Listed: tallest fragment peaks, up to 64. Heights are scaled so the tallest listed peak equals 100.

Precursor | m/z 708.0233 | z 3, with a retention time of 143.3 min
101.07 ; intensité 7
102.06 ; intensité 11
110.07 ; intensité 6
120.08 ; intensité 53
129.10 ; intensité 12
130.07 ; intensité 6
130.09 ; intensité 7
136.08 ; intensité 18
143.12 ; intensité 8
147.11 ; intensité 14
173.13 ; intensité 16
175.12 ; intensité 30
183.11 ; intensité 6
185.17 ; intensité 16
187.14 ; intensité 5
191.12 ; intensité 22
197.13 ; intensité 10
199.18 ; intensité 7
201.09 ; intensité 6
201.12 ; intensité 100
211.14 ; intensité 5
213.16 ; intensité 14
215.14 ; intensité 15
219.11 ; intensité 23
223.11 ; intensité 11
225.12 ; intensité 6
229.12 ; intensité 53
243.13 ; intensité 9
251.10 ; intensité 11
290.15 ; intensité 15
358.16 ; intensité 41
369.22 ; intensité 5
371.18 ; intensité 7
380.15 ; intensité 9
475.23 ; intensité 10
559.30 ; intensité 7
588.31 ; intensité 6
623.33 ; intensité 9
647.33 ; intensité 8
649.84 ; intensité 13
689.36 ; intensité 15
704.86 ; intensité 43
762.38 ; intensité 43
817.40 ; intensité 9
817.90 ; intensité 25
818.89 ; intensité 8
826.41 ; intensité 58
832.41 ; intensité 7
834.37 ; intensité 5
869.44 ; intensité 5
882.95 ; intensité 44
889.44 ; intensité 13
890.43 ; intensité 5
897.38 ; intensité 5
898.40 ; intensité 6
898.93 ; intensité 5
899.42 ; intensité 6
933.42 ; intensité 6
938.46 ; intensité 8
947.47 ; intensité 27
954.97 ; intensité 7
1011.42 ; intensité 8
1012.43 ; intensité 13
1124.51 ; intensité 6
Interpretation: DLEIQDYQESGATLIRDR (99%)
PTMs: none | Precursor error: +6.7 ppm | Intensity explained: 56% | Protein match: Non-homologous end-joining factor 1 (NHEJ1, Q9H9Q4) | Residues: 161-178 | Protein's organism: Homo sapiens | Observed mass: 2121.048 Da | Order not fixed by the main ion series: D1-L2, E9-D17
Matched peaks: 101.07 -> imm(Q); 102.06 -> imm(E); 136.08 -> imm(Y); 175.12 -> y1; 187.14 -> int(TL-CO); 197.13 -> int(TL-H2O); 201.12 -> a2; 215.14 -> int(TL); 225.12 -> int(LE-H2O); 229.12 -> b2; 243.13 -> int(LE); 358.16 -> b3; 559.30 -> y10^2; 623.33 -> y11^2; 704.86 -> y12^2; 762.38 -> y13^2; 817.40 -> y14-H2O^2; 817.90 -> y14-NH3^2; 826.41 -> y14^2; 882.95 -> y15^2; 947.47 -> y16^2

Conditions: Species: Homo sapiens. The digestion used trypsin. Ions fragmented via HCD.